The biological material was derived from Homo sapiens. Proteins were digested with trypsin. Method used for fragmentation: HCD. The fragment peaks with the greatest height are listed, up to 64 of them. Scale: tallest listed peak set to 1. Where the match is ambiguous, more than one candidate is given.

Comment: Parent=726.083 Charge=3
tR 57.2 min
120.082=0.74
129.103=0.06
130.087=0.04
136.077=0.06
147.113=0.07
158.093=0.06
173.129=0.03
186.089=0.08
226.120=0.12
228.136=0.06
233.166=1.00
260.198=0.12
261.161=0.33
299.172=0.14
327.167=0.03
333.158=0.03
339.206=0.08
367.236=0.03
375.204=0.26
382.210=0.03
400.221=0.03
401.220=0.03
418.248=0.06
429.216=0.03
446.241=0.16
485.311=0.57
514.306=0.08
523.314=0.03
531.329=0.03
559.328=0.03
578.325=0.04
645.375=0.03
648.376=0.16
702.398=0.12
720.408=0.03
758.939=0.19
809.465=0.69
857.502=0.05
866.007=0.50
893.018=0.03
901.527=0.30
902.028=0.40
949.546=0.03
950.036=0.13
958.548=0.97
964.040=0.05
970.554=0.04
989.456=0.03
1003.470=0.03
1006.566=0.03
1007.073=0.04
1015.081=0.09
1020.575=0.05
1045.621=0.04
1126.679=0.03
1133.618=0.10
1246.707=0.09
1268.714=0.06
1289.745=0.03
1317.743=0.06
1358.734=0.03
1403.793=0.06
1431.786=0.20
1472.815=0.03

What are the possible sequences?
#1 FLNALTLNMIRQIYPQLK (99%)

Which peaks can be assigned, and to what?
147.113: y(1)+
260.198: y(2)+
485.311: y(4)+
648.376: y(5)+
1045.621: y(8)+
523.314: y(8)++
1289.745: y(10)+
645.375: y(10)++
1403.793: y(11)+
702.398: y(11)++
758.939: y(12)++
809.465: y(13)++
866.007: y(14)++
901.527: y(15)++
958.548: y(16)++
1015.081: y(17)++
261.161: b(2)+
375.204: b(3)+
446.241: b(4)+
559.328: b(5)+
129.103: y(1)-H2O+
130.087: y(1)-NH3+
857.502: y(14)-NH3++
893.018: y(15)-NH3++
949.546: y(16)-H2O++
429.216: b(4)-NH3+
1006.566: b(17)-H2O++
233.166: a(2)+
418.248: a(4)+
531.329: a(5)+
720.408: parent-NH3+++
158.093: internal-NA-CO
186.089: internal-NA
226.120: internal-PQ
228.136: internal-LN
299.172: internal-LNA
339.206: internal-PQL
400.221: internal-NALT
120.082: F immonium
136.077: Y immonium
902.028: y(15)++ M+1
1007.073: b(17)-H2O++ M+1

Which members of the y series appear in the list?
y1, y2, y4, y5, y8, y10, y11, y12, y13, y14, y15, y16 and y17.